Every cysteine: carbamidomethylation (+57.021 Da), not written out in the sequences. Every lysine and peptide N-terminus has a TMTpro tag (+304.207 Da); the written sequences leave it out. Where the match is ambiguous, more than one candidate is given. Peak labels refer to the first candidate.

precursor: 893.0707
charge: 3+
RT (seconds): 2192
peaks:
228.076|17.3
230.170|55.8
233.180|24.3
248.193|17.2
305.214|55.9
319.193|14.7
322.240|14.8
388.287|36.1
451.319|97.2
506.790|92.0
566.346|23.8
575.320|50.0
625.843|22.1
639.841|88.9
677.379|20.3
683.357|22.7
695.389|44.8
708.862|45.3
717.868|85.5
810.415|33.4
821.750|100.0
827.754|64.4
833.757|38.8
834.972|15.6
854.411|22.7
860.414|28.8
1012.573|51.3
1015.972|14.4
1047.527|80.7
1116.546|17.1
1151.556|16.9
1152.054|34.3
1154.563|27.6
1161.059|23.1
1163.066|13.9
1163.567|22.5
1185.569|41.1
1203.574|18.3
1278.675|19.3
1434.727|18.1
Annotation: y1 +K (451.319), y2 +D (566.346), y3 +E (695.389), y4 +D (810.415), b3 +KCD (1012.573), b3 2+ (506.790), b4 2+ +H (575.320), b5 +E (1278.675), b5 2+ (639.841), b6 2+ +S (683.357), y3-H2O (677.379), y7-H3PO4 (1047.527), b7-H3PO4 (1434.727), b7-H3PO4 2+ (717.868), parent-H3PO4 3+ (860.414), intact tag (305.214)
Interpretation: KCDHESS(+79.97)PGT(+79.97)DEDK
Confidence: 99%
Monoisotopic mass: 2676.1961 Da
Matched intensity: 53%
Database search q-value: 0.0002
From protein: Peptidyl-prolyl cis-trans isomerase G (Ppig, A2AR02)
Protein's organism: Mus musculus

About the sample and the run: The sample was taken from Mus musculus. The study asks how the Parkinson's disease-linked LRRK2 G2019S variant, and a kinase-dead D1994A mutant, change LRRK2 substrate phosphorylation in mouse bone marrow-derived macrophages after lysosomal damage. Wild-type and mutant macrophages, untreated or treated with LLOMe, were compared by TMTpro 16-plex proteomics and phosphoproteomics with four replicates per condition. The enzyme used for digestion was trypsin. The peptide ions were fragmented by HCD; the mass spectrometer was Orbitrap Eclipse.